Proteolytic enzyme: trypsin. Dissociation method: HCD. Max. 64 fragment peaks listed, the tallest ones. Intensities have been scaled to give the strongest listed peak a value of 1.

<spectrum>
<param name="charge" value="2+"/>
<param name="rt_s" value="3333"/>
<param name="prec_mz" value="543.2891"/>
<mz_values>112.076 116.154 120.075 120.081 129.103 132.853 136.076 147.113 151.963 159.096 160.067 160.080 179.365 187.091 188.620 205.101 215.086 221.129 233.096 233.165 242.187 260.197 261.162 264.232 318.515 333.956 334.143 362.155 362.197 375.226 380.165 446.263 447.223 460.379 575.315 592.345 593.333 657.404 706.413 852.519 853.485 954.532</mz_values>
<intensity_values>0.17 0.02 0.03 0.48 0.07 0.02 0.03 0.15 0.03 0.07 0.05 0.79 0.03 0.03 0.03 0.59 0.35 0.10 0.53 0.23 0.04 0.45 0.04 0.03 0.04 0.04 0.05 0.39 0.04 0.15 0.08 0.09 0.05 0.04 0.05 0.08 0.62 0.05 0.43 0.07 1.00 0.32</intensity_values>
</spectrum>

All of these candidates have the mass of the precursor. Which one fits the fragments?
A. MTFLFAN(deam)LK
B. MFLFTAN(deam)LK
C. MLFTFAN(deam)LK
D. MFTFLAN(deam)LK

A, which is MTFLFAN(deam)LK.

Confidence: 99%
Assigned peaks:
120.081: immonium F
129.103: y1-H2O
147.113: y1
205.101: a2
215.086: b2-H2O
233.096: b2
233.165: internal FL-CO
242.187: y2-H2O
260.197: y2
261.162: internal FL
334.143: internal FAN(deam)
362.155: b3-H2O
375.226: y3
380.165: b3
446.263: y4
447.223: internal LFAN(deam)
593.333: y5
706.413: y6
853.485: y7
954.532: y8